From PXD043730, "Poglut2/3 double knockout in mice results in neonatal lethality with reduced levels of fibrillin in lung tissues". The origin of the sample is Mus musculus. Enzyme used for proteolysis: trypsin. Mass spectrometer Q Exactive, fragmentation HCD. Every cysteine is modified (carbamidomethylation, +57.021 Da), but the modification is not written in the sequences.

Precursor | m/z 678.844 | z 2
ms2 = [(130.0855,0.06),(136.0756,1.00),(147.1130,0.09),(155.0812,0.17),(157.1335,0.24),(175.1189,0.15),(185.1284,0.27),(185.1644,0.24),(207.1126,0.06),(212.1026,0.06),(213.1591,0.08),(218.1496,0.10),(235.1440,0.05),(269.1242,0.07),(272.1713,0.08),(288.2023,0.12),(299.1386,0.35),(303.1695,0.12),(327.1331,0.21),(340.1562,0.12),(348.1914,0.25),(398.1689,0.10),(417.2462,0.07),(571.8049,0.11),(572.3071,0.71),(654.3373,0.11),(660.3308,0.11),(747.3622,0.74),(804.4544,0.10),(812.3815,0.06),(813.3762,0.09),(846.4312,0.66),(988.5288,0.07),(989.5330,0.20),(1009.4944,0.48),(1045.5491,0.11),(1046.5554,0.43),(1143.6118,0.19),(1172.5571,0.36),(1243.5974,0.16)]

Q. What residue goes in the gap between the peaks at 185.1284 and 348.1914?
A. With a residue mass of 163.0633, tyrosine (Y) matches the gap of 163.0630.

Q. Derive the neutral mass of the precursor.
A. 1355.673 Da. Working: subtract the proton mass 1.00728 from the m/z, then multiply by 2.

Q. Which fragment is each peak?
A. 175.1189 = y(1)+ +R, 288.2023 = y(2)+ +L, 417.2462 = y(3)+ +E, 660.3308 = y(5)+ +NE, 747.3622 = y(6)+ +S, 846.4312 = y(7)+ +V, 1009.4944 = y(8)+ +Y, 1172.5571 = y(9)+ +Y, 1243.5974 = y(10)+ +A, 185.1284 = b(2)+ +IA, 348.1914 = b(3)+ +Y, 157.1335 = a(2)+, 299.1386 = YY-CO internal, 327.1331 = YY internal, 398.1689 = AYY internal, 136.0756 = immonium Y

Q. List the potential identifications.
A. IAYYVSNEELR (very strong, 99%)

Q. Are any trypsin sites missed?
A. No missed sites.

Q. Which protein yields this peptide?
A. Elongation factor 1-gamma (Eef1g, Q9D8N0), residues 75 to 85.